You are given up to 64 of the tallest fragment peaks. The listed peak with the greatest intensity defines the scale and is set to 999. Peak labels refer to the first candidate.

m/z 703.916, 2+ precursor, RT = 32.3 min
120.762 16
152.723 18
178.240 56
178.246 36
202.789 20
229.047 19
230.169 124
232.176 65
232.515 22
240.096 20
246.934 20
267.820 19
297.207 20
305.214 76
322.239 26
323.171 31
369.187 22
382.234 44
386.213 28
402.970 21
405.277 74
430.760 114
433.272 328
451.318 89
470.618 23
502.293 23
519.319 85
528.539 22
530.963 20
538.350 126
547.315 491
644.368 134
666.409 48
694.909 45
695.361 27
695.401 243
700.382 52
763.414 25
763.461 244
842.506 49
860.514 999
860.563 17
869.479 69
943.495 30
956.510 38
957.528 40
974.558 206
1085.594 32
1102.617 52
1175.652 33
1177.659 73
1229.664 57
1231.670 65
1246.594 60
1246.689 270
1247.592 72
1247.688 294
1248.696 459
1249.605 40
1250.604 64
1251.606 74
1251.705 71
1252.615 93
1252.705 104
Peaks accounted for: 305.214 tag ion, 323.171 int PPQ, 382.234 y4^2, 405.277 a1, 430.760 y5^2, 433.272 b1, 451.318 y1, 519.319 a2, 538.350 y2, 547.315 b2, 644.368 b3, 666.409 y3, 694.909 parent-H2O^2, 695.401 parent-NH3^2, 763.461 y4, 842.506 y5-H2O, 860.514 y5, 869.479 b5, 956.510 b6, 957.528 y6-NH3, 974.558 y6
Match: (tmtpro)-QNPPQSK(tmtpro) (very high, 99%)
PTMs: a TMTpro tag on the N-terminus and a TMTpro tag on K7
Matched intensity: 57%
Bonds covered: 6 of 6
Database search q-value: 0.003
Peptide ends: one end was not made by the enzyme
Order taken from the database: none

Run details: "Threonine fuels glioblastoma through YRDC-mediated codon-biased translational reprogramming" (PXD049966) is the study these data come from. The biological material was derived from Homo sapiens. Sample conditions: strain: GSC456; material: glioblastoma stem cells; health: glioblastoma; fraction: 04. Digest: trypsin. Mass spectrometer Orbitrap Fusion Lumos, fragmentation HCD.